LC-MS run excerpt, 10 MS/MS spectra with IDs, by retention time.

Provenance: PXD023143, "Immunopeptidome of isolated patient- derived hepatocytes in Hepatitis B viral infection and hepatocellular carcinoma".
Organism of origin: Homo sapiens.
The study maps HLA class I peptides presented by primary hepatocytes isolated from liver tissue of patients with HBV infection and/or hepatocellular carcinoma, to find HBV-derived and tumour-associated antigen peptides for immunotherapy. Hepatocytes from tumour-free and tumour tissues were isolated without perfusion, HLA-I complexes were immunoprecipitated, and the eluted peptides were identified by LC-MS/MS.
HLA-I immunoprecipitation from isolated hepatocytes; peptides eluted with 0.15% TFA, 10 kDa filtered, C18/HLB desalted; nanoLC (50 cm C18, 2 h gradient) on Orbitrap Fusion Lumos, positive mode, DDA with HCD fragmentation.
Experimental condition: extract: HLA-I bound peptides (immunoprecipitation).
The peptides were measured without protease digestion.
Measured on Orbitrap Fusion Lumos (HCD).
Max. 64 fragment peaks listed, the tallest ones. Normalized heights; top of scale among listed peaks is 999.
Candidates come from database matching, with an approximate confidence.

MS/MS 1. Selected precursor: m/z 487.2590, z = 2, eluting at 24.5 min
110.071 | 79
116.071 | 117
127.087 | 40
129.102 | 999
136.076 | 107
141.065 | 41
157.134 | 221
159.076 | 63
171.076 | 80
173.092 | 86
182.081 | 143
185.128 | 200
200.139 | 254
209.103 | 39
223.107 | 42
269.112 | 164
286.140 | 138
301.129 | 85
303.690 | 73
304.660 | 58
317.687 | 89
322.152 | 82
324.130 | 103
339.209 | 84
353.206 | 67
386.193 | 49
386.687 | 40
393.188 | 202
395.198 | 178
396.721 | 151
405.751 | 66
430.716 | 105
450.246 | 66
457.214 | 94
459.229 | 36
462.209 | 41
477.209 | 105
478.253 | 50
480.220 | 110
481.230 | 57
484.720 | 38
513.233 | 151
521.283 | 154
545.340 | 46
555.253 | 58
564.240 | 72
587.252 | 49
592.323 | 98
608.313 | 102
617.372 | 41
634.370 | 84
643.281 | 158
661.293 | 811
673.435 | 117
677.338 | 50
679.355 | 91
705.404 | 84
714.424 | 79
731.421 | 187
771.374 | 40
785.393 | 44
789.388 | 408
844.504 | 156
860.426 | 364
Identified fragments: y1 (182.081), y2 (269.112), y4 (477.209), y5 (564.240), y6 (661.293), y7 (789.388), y7++ (395.198), y8 (860.426), y8++ (430.716), b2 (185.128), b6 (634.370), b6++ (317.687), b7 (705.404), b7++ (353.206), b8++ (396.721), y6-H2O (643.281), y7-H2O (771.374), y7-H2O++ (386.193), y7-NH3++ (386.687), a2 (157.134), precursor-H2O++ (478.253), AS-H2O internal (141.065), AS internal (159.076), AK internal (200.139), HA internal (209.103), PSH internal (322.152), PSHA internal (393.188), KPSH internal (450.246), PSHAS internal (480.220), imm. H (110.071), imm. Y (136.076)
Putative peptide: IAKPSHASY - 0.99
Calculated mass: 972.5029 Da | Bonds covered: 8 of 8 | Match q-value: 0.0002 | Protein's organism: Homo sapiens | Residues whose order the peaks leave open: none

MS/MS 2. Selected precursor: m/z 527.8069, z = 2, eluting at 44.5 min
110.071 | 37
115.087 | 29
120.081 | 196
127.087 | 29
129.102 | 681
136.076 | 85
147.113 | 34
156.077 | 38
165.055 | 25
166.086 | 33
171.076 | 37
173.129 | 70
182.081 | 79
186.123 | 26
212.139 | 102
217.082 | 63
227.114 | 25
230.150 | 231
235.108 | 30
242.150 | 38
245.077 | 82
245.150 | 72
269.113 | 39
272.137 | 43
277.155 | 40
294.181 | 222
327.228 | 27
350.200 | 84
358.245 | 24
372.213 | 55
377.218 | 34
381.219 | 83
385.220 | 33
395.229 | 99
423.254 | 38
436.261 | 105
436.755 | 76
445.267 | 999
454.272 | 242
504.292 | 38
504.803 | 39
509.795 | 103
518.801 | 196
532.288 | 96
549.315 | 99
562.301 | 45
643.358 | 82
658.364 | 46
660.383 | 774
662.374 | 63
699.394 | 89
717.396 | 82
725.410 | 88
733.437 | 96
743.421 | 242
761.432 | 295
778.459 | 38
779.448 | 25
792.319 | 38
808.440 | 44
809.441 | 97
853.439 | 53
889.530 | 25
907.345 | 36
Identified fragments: y1 (166.086), y2 (294.181), y3 (395.229), b2 (272.137), b3 (385.220), b4 (532.288), b5 (660.383), b6 (761.432), b6++ (381.219), b7 (889.530), b7++ (445.267), y2-NH3 (277.155), y3-H2O (377.218), b5-NH3 (643.358), b6-H2O (743.421), b6-H2O++ (372.213), b7-H2O++ (436.261), b7-NH3++ (436.755), a4 (504.292), a6 (733.437), precursor-H2O++ (518.801), KT-H2O internal (212.139), KT internal (230.150), KTK internal (358.245), imm. F (120.081)
Putative peptide: RDIFKTKF - 0.99
Calculated mass: 1053.5971 Da | Bonds covered: 6 of 7 | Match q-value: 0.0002 | Protein's organism: Homo sapiens | Residues whose order the peaks leave open: R1-D2

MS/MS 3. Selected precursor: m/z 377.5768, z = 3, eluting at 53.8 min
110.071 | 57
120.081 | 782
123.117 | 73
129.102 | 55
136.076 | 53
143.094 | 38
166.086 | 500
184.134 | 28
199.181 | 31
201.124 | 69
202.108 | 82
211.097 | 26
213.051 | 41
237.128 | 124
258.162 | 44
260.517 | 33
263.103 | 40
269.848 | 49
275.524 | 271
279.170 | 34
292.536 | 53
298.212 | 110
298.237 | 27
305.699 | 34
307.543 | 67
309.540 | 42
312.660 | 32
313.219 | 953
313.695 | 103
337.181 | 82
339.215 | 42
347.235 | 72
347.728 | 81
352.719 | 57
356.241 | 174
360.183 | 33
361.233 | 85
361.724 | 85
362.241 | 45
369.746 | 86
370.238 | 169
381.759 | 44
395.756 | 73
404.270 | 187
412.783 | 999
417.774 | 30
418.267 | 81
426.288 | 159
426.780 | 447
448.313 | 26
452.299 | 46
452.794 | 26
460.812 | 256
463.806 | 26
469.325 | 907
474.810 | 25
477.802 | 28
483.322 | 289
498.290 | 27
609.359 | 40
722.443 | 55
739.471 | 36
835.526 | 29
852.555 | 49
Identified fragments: y1 (166.086), y2 (279.170), b4 (498.290), b5++ (313.695), b6 (739.471), b6++ (370.238), b7 (852.555), b7++ (426.780), b8++ (483.322), b5-NH3 (609.359), b6-NH3 (722.443), b6-H2O++ (361.233), b6-NH3++ (361.724), b7-NH3 (835.526), b7-H2O++ (417.774), b7-NH3++ (418.267), b8-NH3++ (474.810), imm. F (120.081)
Putative peptide: GQRRKLLLF - 0.99
Calculated mass: 1129.7084 Da | Bonds covered: 5 of 8 | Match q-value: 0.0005 | Protein's organism: Homo sapiens | Residues whose order the peaks leave open: G1-R4

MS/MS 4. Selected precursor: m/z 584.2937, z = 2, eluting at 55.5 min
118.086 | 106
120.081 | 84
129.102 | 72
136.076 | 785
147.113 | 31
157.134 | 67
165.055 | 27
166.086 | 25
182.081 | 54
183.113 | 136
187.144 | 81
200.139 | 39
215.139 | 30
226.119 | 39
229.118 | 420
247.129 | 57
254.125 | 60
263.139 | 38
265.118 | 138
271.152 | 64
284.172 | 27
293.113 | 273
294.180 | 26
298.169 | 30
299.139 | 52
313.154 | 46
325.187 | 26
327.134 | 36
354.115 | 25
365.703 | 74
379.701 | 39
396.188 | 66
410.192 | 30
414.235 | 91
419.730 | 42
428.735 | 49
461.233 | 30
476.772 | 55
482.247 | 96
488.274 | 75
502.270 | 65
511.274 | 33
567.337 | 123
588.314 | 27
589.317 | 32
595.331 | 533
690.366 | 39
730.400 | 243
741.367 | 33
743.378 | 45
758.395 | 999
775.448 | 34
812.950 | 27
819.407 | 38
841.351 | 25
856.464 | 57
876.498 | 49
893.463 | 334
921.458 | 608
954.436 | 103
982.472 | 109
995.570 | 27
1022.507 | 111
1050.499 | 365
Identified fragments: y1 (118.086), y2 (247.129), y3 (410.192), b2 (271.152), b4 (482.247), b5 (595.331), b5++ (298.169), b6 (758.395), b6++ (379.701), b7 (921.458), b7++ (461.233), b8 (1050.499), y2-H2O (229.118), b2-NH3 (254.125), b6-NH3 (741.367), a5 (567.337), a6 (730.400), a7 (893.463), a8 (1022.507), YE-CO internal (265.118), YE internal (293.113), YY-CO internal (299.139), PNL internal (325.187), YY internal (327.134), imm. Y (136.076)
Putative peptide: NRPNLYYEV - 0.99
Calculated mass: 1166.5720 Da | Bonds covered: 6 of 8 | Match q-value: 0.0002 | Protein's organism: Homo sapiens | Residues whose order the peaks leave open: N1-R2, P3-N4

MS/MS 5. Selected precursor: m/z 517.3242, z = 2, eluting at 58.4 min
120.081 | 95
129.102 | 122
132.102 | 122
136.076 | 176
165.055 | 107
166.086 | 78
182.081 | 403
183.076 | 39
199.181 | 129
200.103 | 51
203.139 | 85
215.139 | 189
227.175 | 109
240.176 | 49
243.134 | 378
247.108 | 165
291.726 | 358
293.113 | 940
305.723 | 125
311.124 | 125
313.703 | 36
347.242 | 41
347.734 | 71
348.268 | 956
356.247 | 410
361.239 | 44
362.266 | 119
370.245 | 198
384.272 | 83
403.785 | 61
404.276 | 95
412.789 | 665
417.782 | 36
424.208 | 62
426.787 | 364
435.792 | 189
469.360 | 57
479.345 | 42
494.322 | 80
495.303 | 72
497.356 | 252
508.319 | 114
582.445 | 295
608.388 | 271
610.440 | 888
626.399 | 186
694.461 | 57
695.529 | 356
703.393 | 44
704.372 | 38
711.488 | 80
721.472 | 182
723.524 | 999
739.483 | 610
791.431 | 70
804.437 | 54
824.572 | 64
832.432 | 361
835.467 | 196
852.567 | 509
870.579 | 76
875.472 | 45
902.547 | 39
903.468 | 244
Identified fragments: y1 (182.081), y2 (311.124), y3 (424.208), b3 (384.272), b4 (497.356), b5 (610.440), b5++ (305.723), b6 (723.524), b6++ (362.266), b7 (852.567), b7++ (426.787), y2-H2O (293.113), b4-H2O (479.345), b4-H2O++ (240.176), b7-H2O++ (417.782), a4 (469.360), a5 (582.445), a6 (695.529), a7 (824.572), precursor-H2O++ (508.319), imm. Y (136.076)
Putative peptide: RVKLILEY - 0.99
Calculated mass: 1032.6332 Da | Bonds covered: 5 of 7 | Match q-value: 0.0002 | Protein's organism: Homo sapiens | Residues whose order the peaks leave open: R1-K3
Probable second peptide in the scan: AQFRVTEAL [z=2] - y1 (132.102), b2 (200.103), y2 (203.139), b6 (703.393), b7 (832.432), y7 (835.467), b8 (903.468)

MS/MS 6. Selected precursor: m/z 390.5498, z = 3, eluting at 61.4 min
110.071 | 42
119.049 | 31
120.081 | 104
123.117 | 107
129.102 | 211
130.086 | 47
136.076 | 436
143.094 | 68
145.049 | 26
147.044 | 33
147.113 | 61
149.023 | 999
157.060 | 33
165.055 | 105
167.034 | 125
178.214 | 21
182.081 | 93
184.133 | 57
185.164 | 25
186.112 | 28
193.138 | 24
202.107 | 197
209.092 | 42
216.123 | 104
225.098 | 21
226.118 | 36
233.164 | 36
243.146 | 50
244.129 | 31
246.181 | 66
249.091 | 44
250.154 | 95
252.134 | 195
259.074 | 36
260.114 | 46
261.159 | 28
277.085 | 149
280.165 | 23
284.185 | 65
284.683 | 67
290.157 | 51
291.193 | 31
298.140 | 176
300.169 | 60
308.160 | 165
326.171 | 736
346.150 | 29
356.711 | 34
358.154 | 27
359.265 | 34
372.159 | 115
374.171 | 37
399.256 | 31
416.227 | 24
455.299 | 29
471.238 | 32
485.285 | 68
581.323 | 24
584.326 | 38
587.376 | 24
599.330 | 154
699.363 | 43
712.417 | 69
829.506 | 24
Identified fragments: y1 (182.081), b5 (599.330), b5++ (300.169), b6 (712.417), b6++ (356.711), b5-H2O (581.323), imm. H (110.071), imm. Y (136.076)
Putative peptide: KIGYHLLYY - 0.90
Calculated mass: 1168.6281 Da | Bonds covered: 3 of 8 | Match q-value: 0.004 | Protein's organism: Homo sapiens | Residues whose order the peaks leave open: K1-H5, L7-Y8

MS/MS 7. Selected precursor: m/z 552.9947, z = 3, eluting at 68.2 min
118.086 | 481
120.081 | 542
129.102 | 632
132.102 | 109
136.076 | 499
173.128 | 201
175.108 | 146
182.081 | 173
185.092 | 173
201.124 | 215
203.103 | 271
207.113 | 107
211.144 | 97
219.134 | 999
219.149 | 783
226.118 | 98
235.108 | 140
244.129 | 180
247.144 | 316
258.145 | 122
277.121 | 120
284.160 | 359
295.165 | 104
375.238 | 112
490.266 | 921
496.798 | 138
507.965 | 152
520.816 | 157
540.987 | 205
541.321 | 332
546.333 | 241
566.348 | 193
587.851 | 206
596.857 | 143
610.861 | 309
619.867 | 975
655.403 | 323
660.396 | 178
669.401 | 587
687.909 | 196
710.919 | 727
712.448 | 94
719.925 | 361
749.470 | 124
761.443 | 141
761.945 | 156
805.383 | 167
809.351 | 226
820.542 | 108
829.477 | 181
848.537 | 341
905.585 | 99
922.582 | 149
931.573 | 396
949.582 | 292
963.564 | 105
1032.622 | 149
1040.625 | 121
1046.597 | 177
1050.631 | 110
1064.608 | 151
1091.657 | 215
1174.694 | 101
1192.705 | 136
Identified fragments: y1 (118.086), y2 (219.134), b2 (247.144), b3 (375.238), b4 (490.266), b9 (1040.625), b9++ (520.816), b11++ (619.867), b12++ (669.401), b13++ (719.925), y2-H2O (201.124), b11-H2O++ (610.861), b12-H2O++ (660.396), b13-H2O++ (710.919), b14-H2O++ (761.443), a2 (219.149), TT-CO internal (175.108), TT-H2O internal (185.092), TT internal (203.103), LP internal (211.144), KD internal (244.129), imm. F (120.081), b14-H2O++ isotope (761.945)
Putative peptide: FVKDPALRLPTVTTV - 0.99
Calculated mass: 1655.9610 Da | Bonds covered: 8 of 14 | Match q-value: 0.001 | Protein's organism: Homo sapiens | Residues whose order the peaks leave open: F1-V2, P5-L9, P10-T11

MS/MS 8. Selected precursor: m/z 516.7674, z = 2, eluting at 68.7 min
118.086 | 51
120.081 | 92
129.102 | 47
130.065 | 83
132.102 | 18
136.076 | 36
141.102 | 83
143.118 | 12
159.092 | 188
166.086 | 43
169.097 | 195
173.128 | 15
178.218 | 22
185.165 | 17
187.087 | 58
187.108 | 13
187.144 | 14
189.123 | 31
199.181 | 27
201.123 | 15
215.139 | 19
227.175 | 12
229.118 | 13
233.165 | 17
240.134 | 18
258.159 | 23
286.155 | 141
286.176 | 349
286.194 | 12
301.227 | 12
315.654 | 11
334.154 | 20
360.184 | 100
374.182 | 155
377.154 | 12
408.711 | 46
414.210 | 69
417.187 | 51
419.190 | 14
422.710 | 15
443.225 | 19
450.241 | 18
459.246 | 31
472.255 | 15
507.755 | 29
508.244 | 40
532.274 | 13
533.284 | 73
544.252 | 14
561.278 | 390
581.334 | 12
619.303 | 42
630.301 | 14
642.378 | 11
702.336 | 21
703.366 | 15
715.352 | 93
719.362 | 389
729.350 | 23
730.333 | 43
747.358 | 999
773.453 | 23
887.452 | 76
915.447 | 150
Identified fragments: y1 (118.086), y2 (189.123), y3 (286.176), y4 (472.255), b2 (286.155), b3 (414.210), b4 (561.278), b5 (747.358), b5++ (374.182), b6++ (422.710), b7 (915.447), b4-NH3 (544.252), b5-H2O (729.350), b5-NH3 (730.333), a2 (258.159), a4 (533.284), a5 (719.362), a7 (887.452), PA-CO internal (141.102), PA internal (169.097), FW internal (334.154), imm. F (120.081), imm. W (159.092)
Putative peptide: REQFWPAV - 0.99
Calculated mass: 1031.5189 Da | Bonds covered: 6 of 7 | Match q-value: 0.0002 | Protein's organism: Homo sapiens | Residues whose order the peaks leave open: R1-E2

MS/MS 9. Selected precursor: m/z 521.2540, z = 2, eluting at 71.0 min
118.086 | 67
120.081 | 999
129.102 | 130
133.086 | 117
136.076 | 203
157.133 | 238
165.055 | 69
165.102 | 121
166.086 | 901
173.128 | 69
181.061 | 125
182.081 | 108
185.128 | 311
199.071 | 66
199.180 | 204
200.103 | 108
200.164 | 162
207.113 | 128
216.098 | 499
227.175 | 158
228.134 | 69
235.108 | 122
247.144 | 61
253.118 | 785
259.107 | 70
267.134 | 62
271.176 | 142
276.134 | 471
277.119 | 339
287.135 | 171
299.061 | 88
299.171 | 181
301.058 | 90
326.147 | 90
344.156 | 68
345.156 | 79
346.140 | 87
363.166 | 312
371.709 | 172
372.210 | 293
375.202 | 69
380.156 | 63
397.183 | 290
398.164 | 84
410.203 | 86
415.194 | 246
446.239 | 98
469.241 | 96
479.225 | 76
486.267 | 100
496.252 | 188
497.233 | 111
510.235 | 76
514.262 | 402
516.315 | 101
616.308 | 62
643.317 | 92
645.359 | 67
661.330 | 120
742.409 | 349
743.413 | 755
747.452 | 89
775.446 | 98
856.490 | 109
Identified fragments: y1 (166.086), y2 (253.118), b2 (216.098), b3 (287.135), b4 (344.156), b5 (415.194), b6 (514.262), b7 (661.330), y2-H2O (235.108), y3-H2O (363.166), y4-H2O (510.235), b2-NH3 (199.071), b4-H2O (326.147), b5-H2O (397.183), b5-NH3 (398.164), b6-H2O (496.252), b6-NH3 (497.233), b7-H2O (643.317), a6 (486.267), QA internal (200.103), GAV internal (228.134), VF internal (247.144), FQ internal (276.134), AGAV internal (299.171), VFQ internal (375.202), AVFQ internal (446.239), imm. F (120.081)
Putative peptide: SQAGAVFQSF - 0.99
Calculated mass: 1040.4927 Da | Bonds covered: 8 of 9 | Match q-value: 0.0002 | Protein's organism: Homo sapiens | Residues whose order the peaks leave open: S1-Q2

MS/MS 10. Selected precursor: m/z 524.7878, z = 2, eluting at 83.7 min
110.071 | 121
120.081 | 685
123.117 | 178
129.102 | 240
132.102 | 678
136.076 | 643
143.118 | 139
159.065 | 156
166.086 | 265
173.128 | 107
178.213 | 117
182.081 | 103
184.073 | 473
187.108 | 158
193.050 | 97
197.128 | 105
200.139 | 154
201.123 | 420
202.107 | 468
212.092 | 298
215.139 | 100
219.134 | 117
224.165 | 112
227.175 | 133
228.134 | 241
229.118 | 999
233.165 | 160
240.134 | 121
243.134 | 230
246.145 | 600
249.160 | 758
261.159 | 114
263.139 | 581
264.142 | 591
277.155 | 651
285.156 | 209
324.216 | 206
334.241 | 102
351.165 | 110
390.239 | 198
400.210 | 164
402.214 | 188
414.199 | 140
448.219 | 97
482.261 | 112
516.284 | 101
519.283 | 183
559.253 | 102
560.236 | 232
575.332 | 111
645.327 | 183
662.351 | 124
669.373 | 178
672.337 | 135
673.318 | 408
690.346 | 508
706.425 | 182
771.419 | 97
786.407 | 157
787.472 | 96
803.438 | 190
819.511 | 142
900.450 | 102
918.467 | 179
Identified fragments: y1 (132.102), y2 (246.145), b2 (277.155), b3 (390.239), b4 (519.283), b6 (690.346), y2-H2O (228.134), y2-NH3 (229.118), b6-H2O (672.337), b6-NH3 (673.318), b7-NH3 (786.407), b8-NH3 (900.450), a2 (249.160), a6 (662.351), NGL internal (285.156), LENG internal (414.199), imm. Y (136.076)
Putative peptide: YLLENGLNL - 0.99
Calculated mass: 1047.5601 Da | Bonds covered: 6 of 8 | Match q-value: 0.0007 | Protein's organism: Homo sapiens | Residues whose order the peaks leave open: Y1-L2, N5-G6